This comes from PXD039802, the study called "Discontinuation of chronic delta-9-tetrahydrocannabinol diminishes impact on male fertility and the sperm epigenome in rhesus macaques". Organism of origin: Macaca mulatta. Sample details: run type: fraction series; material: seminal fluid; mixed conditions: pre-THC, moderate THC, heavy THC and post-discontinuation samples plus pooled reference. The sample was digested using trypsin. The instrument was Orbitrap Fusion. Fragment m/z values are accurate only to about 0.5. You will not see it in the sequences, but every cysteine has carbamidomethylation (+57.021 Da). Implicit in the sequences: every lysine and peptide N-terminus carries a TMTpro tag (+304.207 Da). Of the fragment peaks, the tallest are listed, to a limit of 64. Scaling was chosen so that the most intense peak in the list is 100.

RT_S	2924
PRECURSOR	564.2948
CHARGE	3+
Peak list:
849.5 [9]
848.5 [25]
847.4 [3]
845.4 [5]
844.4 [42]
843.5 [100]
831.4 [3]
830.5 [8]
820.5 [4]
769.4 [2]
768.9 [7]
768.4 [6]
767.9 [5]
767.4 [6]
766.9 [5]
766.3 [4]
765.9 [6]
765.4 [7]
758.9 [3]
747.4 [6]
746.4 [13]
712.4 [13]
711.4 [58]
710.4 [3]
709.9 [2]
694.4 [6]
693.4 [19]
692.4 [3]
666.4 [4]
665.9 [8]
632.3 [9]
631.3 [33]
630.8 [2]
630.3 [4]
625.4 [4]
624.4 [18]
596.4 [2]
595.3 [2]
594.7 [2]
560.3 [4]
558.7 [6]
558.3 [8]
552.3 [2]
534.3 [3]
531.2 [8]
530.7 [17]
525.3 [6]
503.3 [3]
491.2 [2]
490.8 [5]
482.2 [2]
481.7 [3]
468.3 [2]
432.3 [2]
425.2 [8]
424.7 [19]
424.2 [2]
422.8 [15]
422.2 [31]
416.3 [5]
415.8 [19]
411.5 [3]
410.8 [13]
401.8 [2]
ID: YGVSHPDAGAAWR - confident
Chemical formula: C70[13C]7H112N20[15N]2O21 | Precursor mass error: +4.6 ppm | Bonds covered: 11 of 12 | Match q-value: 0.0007 | Measured neutral mass: 1689.863 Da
Assignments: y8 (843.5), b4 (711.4), y8 13C (844.4), y6 (631.3), y8²⁺ (422.2), b5 (848.5), b5²⁺ (424.7), b4-H2O (693.4), b3 (624.4), b7²⁺ (530.7), y7 (746.4), b4 13C (712.4), b5 13C (849.5), y6 13C (632.3), parent-H2O³⁺ (558.3), b11²⁺ (665.9), b5-H2O (830.5), b2 (525.3), b4-H2O 13C (694.4), y7 13C (747.4), y5 (560.3), b3 13C (625.4), y4 (503.3), b5-H2O 13C (831.4), y3 (432.3), a3 (596.4), b1 (468.3)